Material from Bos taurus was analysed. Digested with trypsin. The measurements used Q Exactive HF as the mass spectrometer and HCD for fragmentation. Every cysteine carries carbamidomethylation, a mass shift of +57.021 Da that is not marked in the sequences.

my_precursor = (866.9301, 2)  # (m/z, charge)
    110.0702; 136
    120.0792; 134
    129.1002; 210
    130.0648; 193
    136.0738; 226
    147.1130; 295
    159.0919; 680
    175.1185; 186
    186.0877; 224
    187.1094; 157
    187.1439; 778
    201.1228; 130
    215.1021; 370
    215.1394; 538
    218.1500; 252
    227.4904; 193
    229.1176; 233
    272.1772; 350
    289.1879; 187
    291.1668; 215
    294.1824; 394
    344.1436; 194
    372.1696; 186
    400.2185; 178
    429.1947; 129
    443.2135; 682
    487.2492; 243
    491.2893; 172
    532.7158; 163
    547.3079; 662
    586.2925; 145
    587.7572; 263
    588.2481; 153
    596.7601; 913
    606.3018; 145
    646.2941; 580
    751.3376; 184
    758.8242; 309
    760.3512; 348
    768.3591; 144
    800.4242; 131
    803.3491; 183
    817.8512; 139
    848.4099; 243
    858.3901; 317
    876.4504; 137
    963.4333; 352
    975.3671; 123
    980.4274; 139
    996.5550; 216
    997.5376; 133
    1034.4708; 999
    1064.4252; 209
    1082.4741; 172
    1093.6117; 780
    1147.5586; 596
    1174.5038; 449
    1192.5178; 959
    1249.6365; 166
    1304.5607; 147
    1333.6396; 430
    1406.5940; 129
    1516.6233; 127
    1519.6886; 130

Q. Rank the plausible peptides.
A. TLGQWIADNQDSLGSK (confidence 0.99)

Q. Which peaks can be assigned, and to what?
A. 147.1130 -> y1 | 159.0919 -> Imm-W | 187.1439 -> a2 | 215.1394 -> b2 | 291.1668 -> y3 | 372.1696 -> int GQW | 400.2185 -> b4 | 491.2893 -> y5 | 586.2925 -> b5 | 606.3018 -> y6 | 751.3376 -> y14-NH3^2 | 848.4099 -> y8 | 963.4333 -> y9 | 1034.4708 -> y10 | 1147.5586 -> y11 | 1333.6396 -> y12

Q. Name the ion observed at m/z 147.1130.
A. What appears at m/z 147.1130 is y1, namely the last residue (K), charge 1+.

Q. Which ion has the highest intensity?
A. At m/z 1034.4708: y10, corresponding to the last 10 residues (ADNQDSLGSK), charge 1+.